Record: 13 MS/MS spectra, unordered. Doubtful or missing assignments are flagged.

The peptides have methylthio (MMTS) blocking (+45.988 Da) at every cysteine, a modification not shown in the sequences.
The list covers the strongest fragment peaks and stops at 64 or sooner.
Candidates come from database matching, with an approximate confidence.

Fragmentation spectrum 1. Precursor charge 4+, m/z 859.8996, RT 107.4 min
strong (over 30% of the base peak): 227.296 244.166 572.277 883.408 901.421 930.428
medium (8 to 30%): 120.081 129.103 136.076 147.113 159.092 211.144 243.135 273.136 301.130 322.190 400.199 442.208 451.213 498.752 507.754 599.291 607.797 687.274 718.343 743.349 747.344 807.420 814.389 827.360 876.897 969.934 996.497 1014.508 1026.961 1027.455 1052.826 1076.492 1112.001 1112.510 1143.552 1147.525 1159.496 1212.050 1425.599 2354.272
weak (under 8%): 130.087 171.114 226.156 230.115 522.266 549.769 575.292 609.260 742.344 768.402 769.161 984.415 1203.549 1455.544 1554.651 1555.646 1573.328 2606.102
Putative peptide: ALHYSGNASLEAAVNWVVEHENDPDVDEMPK
Confidence: confident
Modified residues: none | Elemental formula: C149H222N40O52S | Theoretical neutral mass: 3435.5677 Da | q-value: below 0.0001
Matched peaks:
  129.10 y1-18
  130.09 y1-17
  136.08 imm(Y)
  147.11 y1
  159.09 imm(W)
  171.11 int AV
  226.16 y2-18
  243.14 int LE
  244.17 y2
  273.14 int HY-28
  301.13 int HY
  322.19 b3
  400.20 int VNW
  442.21 b9-18^2
  451.21 b9^2
  498.75 b10-18^2
  507.75 b10^2
  572.28 b5
  599.29 b12-17^2
  607.80 b12^2
  718.34 y6
  743.35 b7
  814.39 b8
  827.36 y14^2
  876.90 y15^2
  883.41 b9-18
  901.42 b9
  930.43 y8
  969.93 y16^2
  996.50 b10-18
  1014.51 b10
  1026.96 y17^2
  1027.46 y9-18
  1076.49 y18^2
  1112.00 y19^2
  1112.51 y19^2 iso1
  1143.55 b11
  1147.53 y20^2
  1159.50 y10
  1203.55 y21-17^2
  1212.05 y21^2
  1425.60 y12
  1554.65 y13
  1555.65 y13 iso1

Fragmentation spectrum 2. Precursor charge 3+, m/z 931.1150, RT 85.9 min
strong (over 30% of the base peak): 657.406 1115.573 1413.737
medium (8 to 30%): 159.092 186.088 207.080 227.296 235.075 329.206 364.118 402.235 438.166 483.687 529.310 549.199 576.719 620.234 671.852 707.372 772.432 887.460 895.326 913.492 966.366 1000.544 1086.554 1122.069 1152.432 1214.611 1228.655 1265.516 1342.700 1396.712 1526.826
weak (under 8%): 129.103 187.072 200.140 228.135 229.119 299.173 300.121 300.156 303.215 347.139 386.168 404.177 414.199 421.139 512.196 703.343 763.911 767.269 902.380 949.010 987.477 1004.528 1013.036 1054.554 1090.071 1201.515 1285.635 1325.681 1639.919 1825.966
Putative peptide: M[Oxidation]SEGQAM[Oxidation]QAGELIANLDLDDPSAVRK
Confidence: confident
Modified residues: oxidation on M1 and oxidation on M7 | Elemental formula: C114H191N33O44S2 | Theoretical neutral mass: 2790.3164 Da | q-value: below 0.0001
Matched peaks:
  129.10 y1-18
  186.09 int GQ
  187.07 int EG
  200.14 int NL-28
  207.08 a2
  228.14 int NL
  229.12 int LD
  235.08 b2
  299.17 int IAN
  300.12 b3-64
  300.16 int GEL
  303.22 y2
  329.21 y6^2
  347.14 int QAM[Oxidation]
  364.12 b3
  386.17 int EGQA
  414.20 int ANLD
  421.14 b4
  549.20 b5
  620.23 b6
  657.41 y6
  671.85 y12^2
  707.37 y13^2
  763.91 y14^2
  767.27 b7
  772.43 y7
  887.46 y8
  895.33 b8
  913.49 y17^2
  949.01 y18^2
  966.37 b9
  1000.54 y9
  1004.53 y19-17^2
  1013.04 y19^2
  1054.55 y20-64^2
  1086.55 y20^2
  1090.07 y21-64^2
  1115.57 y10
  1122.07 y21^2
  1152.43 b11
  1201.52 b12-64
  1214.61 y23^2
  1228.66 y11
  1265.52 b12
  1325.68 y12-17
  1342.70 y12
  1396.71 y13-17
  1413.74 y13
  1526.83 y14
  1825.97 y17

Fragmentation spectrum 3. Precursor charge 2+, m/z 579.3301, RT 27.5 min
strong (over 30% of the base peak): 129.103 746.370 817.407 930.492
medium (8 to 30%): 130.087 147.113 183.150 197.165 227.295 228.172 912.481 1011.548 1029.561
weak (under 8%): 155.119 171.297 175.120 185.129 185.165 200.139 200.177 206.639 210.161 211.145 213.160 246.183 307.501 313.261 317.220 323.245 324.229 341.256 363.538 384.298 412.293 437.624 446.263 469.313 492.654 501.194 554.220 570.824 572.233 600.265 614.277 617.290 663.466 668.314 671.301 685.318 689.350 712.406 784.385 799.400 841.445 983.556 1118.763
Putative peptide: KVLAGGGEEAVK
Confidence: confident
Modified residues: none | Elemental formula: C50H88N14O17 | Theoretical neutral mass: 1156.6452 Da | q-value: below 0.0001
Matched peaks:
  129.10 y1-18
  130.09 y1-17
  147.11 y1
  185.13 int LA
  185.17 int VL-28
  200.18 a2
  210.16 b2-18
  211.15 b2-17
  213.16 int VL
  228.17 b2
  246.18 y2
  313.26 a3
  317.22 y3
  323.25 b3-18
  324.23 b3-17
  341.26 b3
  384.30 a4
  412.29 b4
  446.26 y4
  469.31 b5
  570.82 prec-17^2
  689.35 y7
  712.41 b8
  746.37 y8
  799.40 y9-18
  817.41 y9
  841.45 b9
  912.48 b10
  930.49 y10
  983.56 a11
  1011.55 b11
  1029.56 y11

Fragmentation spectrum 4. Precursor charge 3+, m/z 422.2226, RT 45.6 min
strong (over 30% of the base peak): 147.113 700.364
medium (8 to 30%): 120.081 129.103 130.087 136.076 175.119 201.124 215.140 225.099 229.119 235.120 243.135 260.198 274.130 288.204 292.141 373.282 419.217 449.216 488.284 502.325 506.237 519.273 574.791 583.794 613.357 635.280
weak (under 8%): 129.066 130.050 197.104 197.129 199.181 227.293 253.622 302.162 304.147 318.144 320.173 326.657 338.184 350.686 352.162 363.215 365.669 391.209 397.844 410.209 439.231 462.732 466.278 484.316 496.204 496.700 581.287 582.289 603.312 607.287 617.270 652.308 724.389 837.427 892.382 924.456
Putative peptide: GPHVDEQELIK
Confidence: confident
Modified residues: none | Elemental formula: C55H89N15O19 | Theoretical neutral mass: 1263.6459 Da | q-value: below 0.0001
Matched peaks:
  129.10 y1-18
  130.09 y1-17
  147.11 y1
  253.62 b5^2
  260.20 y2
  274.13 b3-18
  292.14 b3
  318.14 b6^2
  352.16 int HVD
  363.22 a4
  373.28 y3
  391.21 b4
  449.22 int PHVD
  484.32 y4-18
  502.33 y4
  506.24 b5
  607.29 a6
  613.36 y5-17
  617.27 b6-18
  635.28 b6
  892.38 b8

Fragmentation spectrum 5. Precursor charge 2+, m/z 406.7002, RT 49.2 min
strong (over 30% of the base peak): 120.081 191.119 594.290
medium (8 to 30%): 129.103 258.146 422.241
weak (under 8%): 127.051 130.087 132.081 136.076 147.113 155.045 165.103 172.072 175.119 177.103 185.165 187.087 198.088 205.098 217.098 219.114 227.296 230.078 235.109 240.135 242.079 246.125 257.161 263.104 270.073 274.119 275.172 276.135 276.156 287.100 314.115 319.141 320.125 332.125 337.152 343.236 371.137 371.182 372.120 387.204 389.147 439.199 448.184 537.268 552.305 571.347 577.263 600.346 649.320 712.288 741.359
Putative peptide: AFGDFQK
Confidence: confident
Modified residues: none | Elemental formula: C38H53N9O11 | Theoretical neutral mass: 811.3865 Da | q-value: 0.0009
Matched peaks:
  120.08 imm(F)
  129.10 y1-18
  130.09 y1-17
  147.11 y1
  177.10 int FG-28
  191.12 a2
  205.10 int FG
  219.11 b2
  235.11 int DF-28
  257.16 y2-18
  258.15 y2-17
  263.10 int DF
  275.17 y2
  276.14 b3
  320.13 int FGD
  371.18 y6^2
  422.24 y3
  448.18 int GDFQ
  537.27 y4
  577.26 y5-17
  594.29 y5
  741.36 y6

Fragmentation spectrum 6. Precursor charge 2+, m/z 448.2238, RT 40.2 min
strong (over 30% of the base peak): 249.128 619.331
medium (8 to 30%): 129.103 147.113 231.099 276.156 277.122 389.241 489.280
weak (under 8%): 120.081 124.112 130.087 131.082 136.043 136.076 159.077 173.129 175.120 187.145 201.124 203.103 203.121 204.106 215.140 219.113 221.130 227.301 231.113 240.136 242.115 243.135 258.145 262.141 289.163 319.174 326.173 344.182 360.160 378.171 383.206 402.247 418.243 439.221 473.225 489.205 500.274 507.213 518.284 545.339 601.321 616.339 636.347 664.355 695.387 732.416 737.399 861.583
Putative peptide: FTEEEIK
Confidence: likely
Alternatives: FTEEIEK - unlikely
Matched peaks for the first candidate:
  120.08 imm(F)
  129.10 y1-18
  130.09 y1-17
  147.11 y1
  203.10 int TE-28
  215.14 int EI-28
  221.13 a2
  231.10 int TE
  231.11 b2-18
  243.14 int EI
  249.13 b2
  360.16 b3-18
  378.17 b3
  389.24 y3
  439.22 prec-18^2
  489.21 b4-18
  500.27 y4-18
  507.21 b4
  518.28 y4

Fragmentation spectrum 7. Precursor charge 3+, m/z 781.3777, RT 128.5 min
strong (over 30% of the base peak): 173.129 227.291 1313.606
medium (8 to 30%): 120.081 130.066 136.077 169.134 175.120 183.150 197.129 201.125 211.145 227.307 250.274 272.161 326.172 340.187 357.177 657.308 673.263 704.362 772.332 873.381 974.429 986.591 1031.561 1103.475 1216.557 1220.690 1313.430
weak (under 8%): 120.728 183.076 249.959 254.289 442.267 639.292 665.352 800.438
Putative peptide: TVAGIDFPVEPLETTVCYWR
Confidence: confident
Modified residues: only the fixed ones | Elemental formula: C107H160N24O31S2 | Theoretical neutral mass: 2341.1123 Da | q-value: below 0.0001
Matched peaks:
  120.08 imm(F)
  136.08 imm(Y)
  169.13 int PV-28
  173.13 a2
  175.12 y1
  183.15 int PL-28
  197.13 int PV
  201.13 b2
  211.15 int PL
  272.16 b3
  326.17 int PVE
  340.19 int EPL
  357.18 int AGID
  442.27 b5
  657.31 y10^2
  665.35 int PVEPLE
  673.26 y4
  704.36 b7
  772.33 y5
  873.38 y6
  974.43 y7
  1103.48 y8
  1216.56 y9
  1313.61 y10

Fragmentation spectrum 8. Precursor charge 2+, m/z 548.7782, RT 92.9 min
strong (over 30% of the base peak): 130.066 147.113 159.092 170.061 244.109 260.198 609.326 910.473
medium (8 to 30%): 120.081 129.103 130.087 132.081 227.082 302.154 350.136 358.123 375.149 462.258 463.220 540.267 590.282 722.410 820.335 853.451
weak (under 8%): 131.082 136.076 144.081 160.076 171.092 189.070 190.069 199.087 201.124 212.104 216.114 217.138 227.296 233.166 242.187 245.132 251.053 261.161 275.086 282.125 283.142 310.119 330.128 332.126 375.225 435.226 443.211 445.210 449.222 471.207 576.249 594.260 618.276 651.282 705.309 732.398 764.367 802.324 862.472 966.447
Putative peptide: WGMIFSDIK
Confidence: confident
Modified residues: none | Elemental formula: C52H77N11O13S | Theoretical neutral mass: 1095.5423 Da | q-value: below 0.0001
Matched peaks:
  120.08 imm(F)
  129.10 y1-18
  130.09 y1-17
  147.11 y1
  159.09 imm(W)
  189.07 int GM
  216.11 a2
  217.14 int MI-28
  233.17 int IF-28
  242.19 y2-18
  244.11 b2
  245.13 int MI
  260.20 y2
  261.16 int IF
  302.15 int GMI
  332.13 int FSD-18
  350.14 int FSD
  375.15 b3
  375.23 y3
  449.22 int GMIF
  462.26 y4
  463.22 int IFSD
  540.27 prec-17^2
  609.33 y5
  722.41 y6
  853.45 y7
  910.47 y8

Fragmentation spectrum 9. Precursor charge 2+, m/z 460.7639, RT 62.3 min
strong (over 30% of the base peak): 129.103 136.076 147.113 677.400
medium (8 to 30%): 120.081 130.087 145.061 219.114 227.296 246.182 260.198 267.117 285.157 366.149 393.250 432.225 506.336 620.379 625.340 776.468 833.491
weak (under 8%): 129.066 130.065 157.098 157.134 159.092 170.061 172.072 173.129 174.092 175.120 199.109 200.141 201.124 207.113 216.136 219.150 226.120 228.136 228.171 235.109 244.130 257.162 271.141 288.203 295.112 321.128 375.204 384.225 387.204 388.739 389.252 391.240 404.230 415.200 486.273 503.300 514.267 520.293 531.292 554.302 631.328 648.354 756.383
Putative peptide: SGVGNLFVK
Confidence: confident
Modified residues: none | Elemental formula: C42H69N11O12 | Theoretical neutral mass: 919.5127 Da | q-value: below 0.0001
Matched peaks:
  120.08 imm(F)
  129.10 y1-18
  130.09 y1-17
  145.06 b2
  147.11 y1
  157.10 int GV
  172.07 int GN
  200.14 int NL-28
  216.14 a3
  226.12 b3-18
  228.14 int NL
  228.17 y2-18
  244.13 b3
  246.18 y2
  271.14 int VGN
  285.16 int GNL
  375.20 int NLF
  384.23 int VGNL
  388.74 y7^2
  393.25 y3
  432.23 int GNLF
  506.34 y4
  620.38 y5
  677.40 y6
  776.47 y7
  833.49 y8

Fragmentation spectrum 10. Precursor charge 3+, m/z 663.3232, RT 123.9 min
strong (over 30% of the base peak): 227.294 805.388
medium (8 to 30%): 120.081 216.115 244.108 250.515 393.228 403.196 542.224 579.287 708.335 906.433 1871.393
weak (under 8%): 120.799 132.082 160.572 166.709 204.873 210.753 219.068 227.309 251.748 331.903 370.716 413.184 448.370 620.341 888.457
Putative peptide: GWAPWEEILTPEADFAR
Confidence: probable
Modified residues: none | Elemental formula: C93H130N22O27 | Theoretical neutral mass: 1986.9476 Da | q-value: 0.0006
Matched peaks:
  120.08 imm(F)
  216.12 a2
  244.11 b2
  393.23 y3
  403.20 y7^2
  413.18 int PWE
  542.22 int PWEE
  579.29 y5
  708.34 y6
  805.39 y7
  906.43 y8

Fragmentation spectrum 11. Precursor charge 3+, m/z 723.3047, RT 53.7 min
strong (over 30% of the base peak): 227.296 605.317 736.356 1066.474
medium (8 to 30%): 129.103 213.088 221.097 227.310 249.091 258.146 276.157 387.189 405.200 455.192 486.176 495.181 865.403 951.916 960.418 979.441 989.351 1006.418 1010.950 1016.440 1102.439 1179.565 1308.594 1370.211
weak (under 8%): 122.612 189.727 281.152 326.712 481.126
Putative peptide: M[Oxidation]TEESHEELSNEMSLEEK
Confidence: confident
Modified residues: oxidation on M1 | Elemental formula: C86H138N22O39S2 | Theoretical neutral mass: 2166.8933 Da | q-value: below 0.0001
Matched peaks:
  129.10 y1-18
  221.10 a2
  249.09 b2
  258.15 y2-18
  276.16 y2
  387.19 y3-18
  405.20 y3
  486.18 b8-18^2
  495.18 b8^2
  605.32 y5
  736.36 y6
  865.40 y7
  960.42 y16^2
  979.44 y8
  989.35 b8
  1010.95 y17^2
  1066.47 y9
  1102.44 b9
  1179.57 y10
  1308.59 y11

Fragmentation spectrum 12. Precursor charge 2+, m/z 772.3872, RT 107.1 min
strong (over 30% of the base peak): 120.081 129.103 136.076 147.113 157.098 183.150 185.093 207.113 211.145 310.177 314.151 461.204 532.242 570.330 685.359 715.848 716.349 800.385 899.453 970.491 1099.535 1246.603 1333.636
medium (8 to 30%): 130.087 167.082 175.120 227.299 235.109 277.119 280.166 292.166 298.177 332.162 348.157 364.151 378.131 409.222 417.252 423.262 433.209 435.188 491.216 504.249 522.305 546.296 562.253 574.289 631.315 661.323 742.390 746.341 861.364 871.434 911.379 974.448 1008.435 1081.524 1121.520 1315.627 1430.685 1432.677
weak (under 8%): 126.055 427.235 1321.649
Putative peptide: IPSFEAVDDFLYK
Confidence: confident
Modified residues: none | Elemental formula: C74H106N14O22 | Theoretical neutral mass: 1542.7606 Da | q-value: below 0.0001
Matched peaks:
  120.08 imm(F)
  129.10 y1-18
  130.09 y1-17
  136.08 imm(Y)
  147.11 y1
  157.10 int PS-28
  167.08 int PS-18
  183.15 a2
  185.09 int PS
  207.11 int SF-28
  211.15 b2
  235.11 int SF
  277.12 int FE
  280.17 b3-18
  292.17 y2-18
  298.18 b3
  310.18 y2
  314.15 int PSF-18
  332.16 int PSF
  348.16 int FEA
  364.15 int SFE
  378.13 int DDF
  423.26 y3
  427.24 b4-18
  435.19 int SFEA
  461.20 int PSFE
  491.22 int DDFL
  532.24 int PSFEA
  546.30 a5
  570.33 y4
  574.29 b5
  631.32 int PSFEAV
  685.36 y5
  715.85 y12^2
  716.35 y12^2 iso1
  800.39 y6
  899.45 y7
  970.49 y8
  974.45 b9
  1081.52 y9-18
  1099.54 y9
  1121.52 b10
  1246.60 y10
  1315.63 y11-18
  1333.64 y11
  1430.69 y12

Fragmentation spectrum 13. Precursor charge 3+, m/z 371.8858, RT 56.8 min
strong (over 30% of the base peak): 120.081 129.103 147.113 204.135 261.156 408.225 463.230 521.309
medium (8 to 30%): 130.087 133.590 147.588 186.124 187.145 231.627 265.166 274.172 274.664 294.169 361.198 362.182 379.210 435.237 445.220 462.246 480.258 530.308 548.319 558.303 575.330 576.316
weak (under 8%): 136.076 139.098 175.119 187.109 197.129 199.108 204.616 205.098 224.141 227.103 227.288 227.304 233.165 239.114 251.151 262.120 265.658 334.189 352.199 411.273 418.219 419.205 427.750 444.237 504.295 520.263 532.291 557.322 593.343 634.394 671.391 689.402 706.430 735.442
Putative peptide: QLHTILFGGK
Confidence: confident
Modified residues: none | Elemental formula: C52H84N14O13 | Theoretical neutral mass: 1112.6342 Da | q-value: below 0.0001
Matched peaks:
  120.08 imm(F)
  129.10 y1-18
  130.09 y1-17
  147.11 y1
  186.12 y2-18
  187.11 y2-17
  204.14 y2
  204.62 y4^2
  205.10 int FG
  224.14 b2-18
  231.63 b4-18^2
  239.11 int HT
  251.15 int LH
  261.16 y3
  262.12 int FGG
  334.19 int LHT-18
  352.20 int LHT
  361.20 b3-18
  362.18 b3-17
  379.21 b3
  408.23 y4
  427.75 y8-18^2
  462.25 b4-18
  463.23 b4-17
  480.26 b4
  521.31 y5
  557.32 prec^2
  575.33 b5-18
  576.32 b5-17
  593.34 b5
  634.39 y6
  689.40 b6-17
  706.43 b6
  735.44 y7

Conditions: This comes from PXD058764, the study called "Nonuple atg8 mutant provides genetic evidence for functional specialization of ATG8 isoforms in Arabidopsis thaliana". The analysed material came from Arabidopsis thaliana. Sample details: strain: Col-0; material: seedlings, 7-day-old; extract: streptavidin pull-down of biotinylated proteins, on-bead trypsin digest. The protease used was trypsin. Fragmentation by HCD; spectra measured on Orbitrap Exploris 480.